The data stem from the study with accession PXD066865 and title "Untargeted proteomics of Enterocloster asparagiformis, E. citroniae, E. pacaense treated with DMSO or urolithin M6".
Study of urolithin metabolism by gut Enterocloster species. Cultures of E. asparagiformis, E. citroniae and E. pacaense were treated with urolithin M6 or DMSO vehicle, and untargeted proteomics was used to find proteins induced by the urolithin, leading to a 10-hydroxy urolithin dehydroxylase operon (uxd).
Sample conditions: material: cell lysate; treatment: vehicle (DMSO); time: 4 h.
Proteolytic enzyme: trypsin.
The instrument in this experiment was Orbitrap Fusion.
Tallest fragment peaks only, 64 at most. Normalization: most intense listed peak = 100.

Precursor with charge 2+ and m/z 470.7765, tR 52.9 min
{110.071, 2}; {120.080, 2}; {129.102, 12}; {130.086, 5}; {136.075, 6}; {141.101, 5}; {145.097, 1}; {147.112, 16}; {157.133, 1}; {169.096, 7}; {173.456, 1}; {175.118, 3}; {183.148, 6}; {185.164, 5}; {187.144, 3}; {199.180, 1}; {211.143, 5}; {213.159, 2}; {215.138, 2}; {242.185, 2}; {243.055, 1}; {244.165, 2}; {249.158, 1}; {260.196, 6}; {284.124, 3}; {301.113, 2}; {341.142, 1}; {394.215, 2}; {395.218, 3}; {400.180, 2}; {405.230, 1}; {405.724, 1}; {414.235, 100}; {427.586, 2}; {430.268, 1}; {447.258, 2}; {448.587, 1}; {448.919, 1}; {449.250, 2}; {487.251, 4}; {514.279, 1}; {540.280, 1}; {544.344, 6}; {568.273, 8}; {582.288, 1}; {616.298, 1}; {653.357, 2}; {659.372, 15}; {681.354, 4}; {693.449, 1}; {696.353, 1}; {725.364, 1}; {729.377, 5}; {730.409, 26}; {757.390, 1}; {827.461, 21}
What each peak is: 129.102 (y1-H2O) | 130.086 (y1-NH3) | 141.101 (PA-CO internal) | 147.112 (y1) | 169.096 (PA internal) | 183.148 (a2) | 185.164 (VI-CO internal) | 211.143 (b2) | 213.159 (VI internal) | 242.185 (y2-H2O) | 244.165 (y4^2) | 260.196 (y2) | 284.124 (PAD internal) | 301.113 (DGQ internal) | 341.142 (PADG internal) | 400.180 (DGQV internal) | 405.230 (y8-H2O^2) | 405.724 (y8-NH3^2) | 414.235 (y8^2) | 544.344 (y5) | 568.273 (PADGQV internal) | 582.288 (b6) | 653.357 (a7) | 659.372 (y6) | 681.354 (b7) | 730.409 (y7) | 827.461 (y8)
Candidate: IPADGQVIK
Est. probability: 99%
Modifications: none
Formula: C42H73N11O13
Calculated mass: 939.5389 Da
Precursor mass error: -0.5 ppm
Explained intensity: 83%
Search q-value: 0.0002